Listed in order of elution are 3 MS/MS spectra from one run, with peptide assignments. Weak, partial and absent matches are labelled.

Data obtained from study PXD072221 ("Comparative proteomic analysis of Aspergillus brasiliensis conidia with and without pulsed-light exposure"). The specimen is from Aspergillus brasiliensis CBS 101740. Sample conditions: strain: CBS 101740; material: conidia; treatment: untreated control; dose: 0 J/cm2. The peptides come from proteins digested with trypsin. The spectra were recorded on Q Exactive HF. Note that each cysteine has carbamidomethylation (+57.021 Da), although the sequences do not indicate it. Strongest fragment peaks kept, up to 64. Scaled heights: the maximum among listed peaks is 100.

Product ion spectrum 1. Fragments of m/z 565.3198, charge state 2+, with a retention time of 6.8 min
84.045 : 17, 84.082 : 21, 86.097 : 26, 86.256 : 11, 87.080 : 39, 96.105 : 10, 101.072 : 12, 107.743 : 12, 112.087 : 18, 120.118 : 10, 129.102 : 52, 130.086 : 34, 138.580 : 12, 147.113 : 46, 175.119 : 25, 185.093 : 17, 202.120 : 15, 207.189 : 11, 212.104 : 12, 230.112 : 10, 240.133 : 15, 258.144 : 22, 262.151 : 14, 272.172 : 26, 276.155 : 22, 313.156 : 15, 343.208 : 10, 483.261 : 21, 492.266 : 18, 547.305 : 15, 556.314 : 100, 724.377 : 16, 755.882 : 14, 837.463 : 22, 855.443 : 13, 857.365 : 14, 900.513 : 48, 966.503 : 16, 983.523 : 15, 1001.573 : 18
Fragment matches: 147.113 [y1], 276.155 [y2], 900.513 [y8], 1001.573 [y9], 230.112 [b2], 983.523 [b9], 492.266 [b9(2+)], 129.102 [y1-H2O], 130.086 [y1-NH3], 258.144 [y2-H2O], 212.104 [b2-H2O], 313.156 [b6-NH3(2+)], 724.377 [b7-NH3], 837.463 [b8-NH3], 966.503 [b9-NH3], 483.261 [b9-H2O(2+)], 101.072 [a1], 202.120 [a2], 556.314 [precursor-H2O(2+)], 84.045 [imm(E-H2O)], 84.082 [imm(K-NH3)], 86.097 [imm(L/I)], 112.087 [imm(R-NH3)]
Best candidate: QTAANRVIEK
ID confidence: 65%

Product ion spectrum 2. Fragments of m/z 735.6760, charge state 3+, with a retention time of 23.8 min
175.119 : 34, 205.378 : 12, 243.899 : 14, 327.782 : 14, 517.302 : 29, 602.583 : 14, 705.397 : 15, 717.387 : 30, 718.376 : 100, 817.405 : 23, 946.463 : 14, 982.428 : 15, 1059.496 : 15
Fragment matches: 175.119 [y1], 817.405 [y7], 946.463 [y8], 982.428 [y17(2+)], 1059.496 [b9]
Best candidate: KLTVEDEEDEAENEEAAKR
ID confidence: 90%
Modified residues: none | Chemical formula: C89H145N25O40 | Explained intensity: 31% | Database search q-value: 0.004 | From protein: Histone acetyltransferase type B catalytic subunit (ASPBRDRAFT_406124, A0A1L9UXG9) | Location: 484-502 | Organism: Aspergillus brasiliensis

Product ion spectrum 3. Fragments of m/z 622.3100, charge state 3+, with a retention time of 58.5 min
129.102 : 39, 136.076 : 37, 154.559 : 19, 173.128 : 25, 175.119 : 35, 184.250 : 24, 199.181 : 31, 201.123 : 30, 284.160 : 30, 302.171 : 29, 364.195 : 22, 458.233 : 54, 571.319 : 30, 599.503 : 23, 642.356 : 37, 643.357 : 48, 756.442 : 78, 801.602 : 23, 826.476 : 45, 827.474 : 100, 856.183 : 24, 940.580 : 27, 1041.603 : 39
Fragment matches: none
Best candidate: no peptide assigned
Several fragments fit a peptide of similar m/z: LSTIALALGPER [z=2] - 175.119 [y1], 201.123 [b2], 302.171 [b3], 458.233 [y4], 571.319 [y5], 642.356 [y6], 826.476 [y8]